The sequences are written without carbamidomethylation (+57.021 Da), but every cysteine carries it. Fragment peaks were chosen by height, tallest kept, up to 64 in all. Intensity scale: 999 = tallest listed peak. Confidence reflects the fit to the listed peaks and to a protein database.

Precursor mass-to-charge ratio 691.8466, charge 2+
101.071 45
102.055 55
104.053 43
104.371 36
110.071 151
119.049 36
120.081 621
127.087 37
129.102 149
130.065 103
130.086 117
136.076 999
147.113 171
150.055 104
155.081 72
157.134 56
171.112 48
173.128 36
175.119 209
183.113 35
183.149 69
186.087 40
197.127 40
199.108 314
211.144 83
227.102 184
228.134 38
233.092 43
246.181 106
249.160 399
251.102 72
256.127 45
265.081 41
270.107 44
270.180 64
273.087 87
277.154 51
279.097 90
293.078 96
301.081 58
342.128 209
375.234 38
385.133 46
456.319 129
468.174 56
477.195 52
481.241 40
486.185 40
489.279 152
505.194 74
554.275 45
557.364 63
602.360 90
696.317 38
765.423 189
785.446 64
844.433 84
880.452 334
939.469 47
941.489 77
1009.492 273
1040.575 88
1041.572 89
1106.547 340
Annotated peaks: imm. E at 102.06 | imm. Y at 136.08 | y1 at 175.12 | a2 at 249.16 | b2 at 277.15 | internal PED at 342.13 | y3 at 375.23 | y4 at 489.28 | internal PEDY at 505.19 | y5 at 602.36 | y6 at 765.42 | y7 at 880.45 | y8 at 1009.49 | y9 at 1106.55
Leading candidate: YLPEDYINTVR
Conf.: 90%
Modified residues: none
Theoretical neutral mass: 1381.6878 Da
Precursor error: -6.6 ppm
Matched intensity: 44%
Bonds covered: 8 of 10
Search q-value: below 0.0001
Species: Bordetella bronchiseptica
Order not shown by the fragments: Y1-L2, T9-V10

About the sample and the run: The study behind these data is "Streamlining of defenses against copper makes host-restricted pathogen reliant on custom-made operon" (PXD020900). Sampled organism(s): Bordetella bronchiseptica. Conditions of this sample: material: cells; medium: Stainer-Scholte medium. Protein cleavage by trypsin. Tandem mass spectra were obtained on Q Exactive.